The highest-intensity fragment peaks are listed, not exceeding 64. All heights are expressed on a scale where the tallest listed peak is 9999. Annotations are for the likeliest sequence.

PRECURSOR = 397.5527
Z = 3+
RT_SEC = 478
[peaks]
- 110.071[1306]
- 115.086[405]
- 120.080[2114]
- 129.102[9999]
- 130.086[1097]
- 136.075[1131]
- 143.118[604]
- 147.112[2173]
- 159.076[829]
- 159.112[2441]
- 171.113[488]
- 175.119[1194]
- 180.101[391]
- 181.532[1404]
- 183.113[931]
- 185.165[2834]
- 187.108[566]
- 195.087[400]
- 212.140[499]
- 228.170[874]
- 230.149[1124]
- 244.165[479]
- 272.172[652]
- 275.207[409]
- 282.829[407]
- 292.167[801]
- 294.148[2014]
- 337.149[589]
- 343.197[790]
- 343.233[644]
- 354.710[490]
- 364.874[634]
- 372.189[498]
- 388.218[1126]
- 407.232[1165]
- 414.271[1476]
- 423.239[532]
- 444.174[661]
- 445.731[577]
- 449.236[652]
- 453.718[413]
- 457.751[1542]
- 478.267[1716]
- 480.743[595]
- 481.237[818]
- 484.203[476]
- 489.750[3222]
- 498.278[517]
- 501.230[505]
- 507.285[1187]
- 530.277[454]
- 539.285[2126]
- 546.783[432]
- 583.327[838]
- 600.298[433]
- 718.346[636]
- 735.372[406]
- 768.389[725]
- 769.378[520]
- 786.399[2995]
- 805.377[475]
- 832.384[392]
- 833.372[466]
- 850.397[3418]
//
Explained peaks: 129.102: y(1)-H2O, 130.086: y(1)-NH3, 147.112: y(1), 185.165: a(2), 230.149: y(2)-CH4SO, 294.148: y(2), 343.197: internal VKD, 343.233: y(3)-CH4SO, 372.189: internal KDQ, 407.232: y(3), 414.271: y(4)-CH4SO, 444.174: internal DQEA, 457.751: y(8)-CH4SO++, 478.267: y(4), 480.743: y(8)-H2O++, 481.237: y(8)-NH3++, 489.750: y(8)++, 501.230: internal KDQE, 507.285: y(9)-CH4SO++, 530.277: y(9)-H2O++, 539.285: y(9)++, 718.346: y(6)-NH3, 735.372: y(6), 786.399: y(7)-CH4SO, 832.384: y(7)-H2O, 833.372: y(7)-NH3, 850.397: y(7)
Hits:
#1 LVKDQEALM(+15.99)K: 0.99
Mods: oxidation on M9; Precursor mass error: -1.2 ppm; Explained intensity: 62%; Cleavages seen: 8 of 9; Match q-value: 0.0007; Organism: Homo sapiens; Neutral mass: 1189.636 Da; Order taken from the database: Q5-E6

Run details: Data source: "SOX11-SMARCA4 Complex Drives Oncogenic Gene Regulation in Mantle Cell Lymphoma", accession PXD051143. The sample material stems from Homo sapiens. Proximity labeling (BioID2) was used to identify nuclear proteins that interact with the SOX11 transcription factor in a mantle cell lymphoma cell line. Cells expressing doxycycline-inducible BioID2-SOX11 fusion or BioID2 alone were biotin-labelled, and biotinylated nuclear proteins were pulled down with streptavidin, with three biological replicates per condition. Conditions of this sample: strain: JVM2; material: nuclear protein extract; genotype: BioID2-SOX11 fusion; treatment: doxycycline 0.1 ug/mL and biotin 50 uM; time: 24 h; extract: streptavidin pull-down of biotinylated proteins. The digesting enzyme was trypsin. How were the spectra acquired? On Orbitrap Fusion Lumos, using HCD.